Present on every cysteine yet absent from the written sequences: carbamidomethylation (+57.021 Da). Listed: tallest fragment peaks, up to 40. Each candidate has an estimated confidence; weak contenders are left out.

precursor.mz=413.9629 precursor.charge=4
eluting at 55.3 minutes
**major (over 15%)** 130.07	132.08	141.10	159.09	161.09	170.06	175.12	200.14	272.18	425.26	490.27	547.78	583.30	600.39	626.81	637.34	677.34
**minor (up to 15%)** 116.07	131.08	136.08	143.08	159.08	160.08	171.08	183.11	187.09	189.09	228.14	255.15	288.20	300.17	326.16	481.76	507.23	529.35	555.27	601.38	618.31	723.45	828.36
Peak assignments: y(1) (175.12); y(2) (288.20); y(3) (425.26); y(5) (637.34); y(7)^2 (490.27); y(8)^2 (547.78); y(9)^2 (583.30); y(10)^2 (626.81); y(11)^2 (677.34); b(2) (300.17); y(7)-17^2 (481.76); y(10)-17^2 (618.31); a(2) (272.18); int(SA-28) (131.08); int(SA) (159.08); int(TS-28) (161.09); int(TS-18) (171.08); int(TS) (189.09); int(DWRP) (555.27); W immonium (159.09)
Assignment: IWTSADWRPDHLR
Estimated confidence: firm
Formula: C75H109N23O20
Precursor error: +0.3 ppm
Share of listed intensity explained: 61%
Bonds covered: 9 of 12
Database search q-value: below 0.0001
Source protein: Formyl transferase N-terminal domain-containing protein (Pden_0090, A1AY63)
Position in protein: 223-235
Taxon: Paracoccus denitrificans
Stretches of unproven order: I1-W2, W7-R8, P9-D10

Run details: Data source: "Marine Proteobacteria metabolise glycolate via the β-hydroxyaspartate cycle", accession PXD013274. The sample under study is from Paracoccus denitrificans PD1222. Recorded for this sample: strain: PD1222; material: cells; time: mid-exponential phase; extract: SDS lysate, tryptic peptides (SP3). The digest was prepared with trypsin. Note that the instrument was Q Exactive.